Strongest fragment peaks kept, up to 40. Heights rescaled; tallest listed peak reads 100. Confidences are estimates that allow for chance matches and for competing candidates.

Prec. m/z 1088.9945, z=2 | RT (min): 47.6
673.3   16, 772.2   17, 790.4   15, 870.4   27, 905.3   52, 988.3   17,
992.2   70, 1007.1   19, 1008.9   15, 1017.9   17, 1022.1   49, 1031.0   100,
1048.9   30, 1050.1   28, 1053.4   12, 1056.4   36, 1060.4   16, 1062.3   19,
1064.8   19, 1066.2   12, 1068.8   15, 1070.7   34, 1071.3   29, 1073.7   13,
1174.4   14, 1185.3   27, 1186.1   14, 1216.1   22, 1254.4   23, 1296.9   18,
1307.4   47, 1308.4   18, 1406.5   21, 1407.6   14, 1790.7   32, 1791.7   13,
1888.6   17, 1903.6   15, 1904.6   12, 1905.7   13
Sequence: [TMT6plex]-SSTS[Phospho]VVSEVSPSSETDNR
Confidence in the match: 30%
Other contenders: [TMT6plex]-SS[Phospho]TSVVSEVSPSSETDNR [25%]; [TMT6plex]-S[Phospho]STSVVSEVSPSSETDNR [20%]; [TMT6plex]-SST[Phospho]SVVSEVSPSSETDNR [15%]
Protein: Golgin subfamily A member 3 (Golga3, P55937)
Protein's organism: Mus musculus
Peak identities for the first candidate: 673.3 b5-H3PO4, 772.2 b6-H3PO4, 870.4 b6, 905.3 y8, 988.3 b8-H3PO4, 992.2 y9, 1174.4 b10-H3PO4, 1185.3 b9, 1186.1 b9 M+1, 1254.4 b10-H2O, 1307.4 y12, 1308.4 y12 M+1, 1406.5 y13, 1407.6 y13 M+1, 1790.7 b16-H3PO4, 1791.7 b16-H3PO4 M+1, 1888.6 b16

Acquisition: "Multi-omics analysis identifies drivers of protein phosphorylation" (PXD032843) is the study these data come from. Sample organism: Mus musculus. Conditions of this sample: strain: Collaborative Cross strains (mixed in multiplex); material: liver; treatment: fasted 6 hours; extract: Fe-NTA phosphopeptide enrichment; multiplexed samples: male and female mice of 58 Collaborative Cross strains plus pooled reference. Digestion enzyme: trypsin. Fragmentation type: CID. Fragment m/z values are accurate only to about 0.5.